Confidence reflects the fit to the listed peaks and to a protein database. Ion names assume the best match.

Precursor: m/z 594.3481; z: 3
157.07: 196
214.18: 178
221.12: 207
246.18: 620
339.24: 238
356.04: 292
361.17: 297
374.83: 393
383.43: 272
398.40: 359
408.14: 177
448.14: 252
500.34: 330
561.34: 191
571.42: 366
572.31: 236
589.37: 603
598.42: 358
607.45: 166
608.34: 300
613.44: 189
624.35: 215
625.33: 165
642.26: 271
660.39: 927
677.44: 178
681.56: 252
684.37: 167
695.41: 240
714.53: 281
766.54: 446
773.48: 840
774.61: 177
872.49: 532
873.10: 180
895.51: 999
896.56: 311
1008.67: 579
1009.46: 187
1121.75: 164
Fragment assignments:
872.49: y8
398.40: b8²⁺
500.34: y4
714.53: y6
642.26: b6
624.35: b6-H2O
221.12: b4²⁺
157.07: y1-H2O
561.34: y11-H2O²⁺
613.44: y5
214.18: a2
Peptide call: QIQASNPGLGTTIIVLR, 0.90
Formula: C78H137N23O24
Theoretical neutral mass: 1780.0207 Da
Precursor error: +1.0 ppm
Precursor neutral mass: 1780.022 Da
Stretches of unproven order: Q1-A4, S5-N6, P7-G8, G10-T11, I14-R17

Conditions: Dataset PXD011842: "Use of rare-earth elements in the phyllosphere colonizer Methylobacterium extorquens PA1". Organism(s): Methylorubrum extorquens PA1. The enzyme used for digestion was trypsin. Setup: Orbitrap Fusion, HCD. Fragment m/z values are accurate only to about 0.5.